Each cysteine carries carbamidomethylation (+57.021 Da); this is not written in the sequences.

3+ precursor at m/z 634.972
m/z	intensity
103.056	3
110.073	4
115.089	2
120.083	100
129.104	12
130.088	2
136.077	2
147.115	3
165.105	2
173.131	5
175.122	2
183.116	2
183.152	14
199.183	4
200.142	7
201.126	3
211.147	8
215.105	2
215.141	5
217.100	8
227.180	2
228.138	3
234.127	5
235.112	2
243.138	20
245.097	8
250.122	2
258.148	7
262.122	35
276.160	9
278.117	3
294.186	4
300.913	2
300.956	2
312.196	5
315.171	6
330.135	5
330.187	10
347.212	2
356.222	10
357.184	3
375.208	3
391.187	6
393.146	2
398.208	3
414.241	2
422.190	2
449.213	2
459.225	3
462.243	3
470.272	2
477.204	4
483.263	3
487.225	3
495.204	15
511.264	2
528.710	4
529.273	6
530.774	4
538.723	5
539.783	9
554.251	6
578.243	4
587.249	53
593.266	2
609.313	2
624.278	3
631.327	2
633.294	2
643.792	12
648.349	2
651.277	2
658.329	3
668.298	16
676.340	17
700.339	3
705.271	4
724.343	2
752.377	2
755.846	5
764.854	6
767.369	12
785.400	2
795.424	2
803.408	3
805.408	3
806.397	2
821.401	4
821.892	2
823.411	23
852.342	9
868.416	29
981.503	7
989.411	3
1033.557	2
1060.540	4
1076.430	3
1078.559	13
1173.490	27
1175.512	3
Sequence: FNIEIIPSHFN(-17.03)GECSR, probability 0.70
Ion assignments: {"immonium H": 110.073, "immonium F": 120.083, "y1": 175.122, "internal-IP-CO": 183.152, "internal-II-CO": 199.183, "internal-NI-CO": 200.142, "internal-IP": 211.147, "internal-IE-CO": 215.141, "internal-II": 227.180, "internal-NI": 228.138, "a2": 234.127, "internal-IE": 243.138, "b2-NH3": 245.097, "b2": 262.122, "a3": 347.212, "internal-IEI": 356.222, "internal-NIE": 357.184, "b3": 375.208, "y3": 422.190, "b4-NH3": 487.225, "y8^2": 495.204, "y9^2": 538.723, "y10-H2O^2": 578.243, "y10^2": 587.249, "y11^2": 643.792, "y12^2": 700.339, "y6": 705.271, "y13-H2O^2": 755.846, "y13^2": 764.854, "y14^2": 821.401, "y7": 852.342, "y8": 989.411, "b9-H2O": 1033.557, "y9": 1076.430, "y10": 1173.490}

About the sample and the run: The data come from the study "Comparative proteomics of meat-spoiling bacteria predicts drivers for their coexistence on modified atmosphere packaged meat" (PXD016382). The sample: material: bacterial cells; medium: meat simulation medium; time: exponential growth phase. The protease used was trypsin. Acquisition details: instrument Q Exactive HF-X, fragmentation HCD.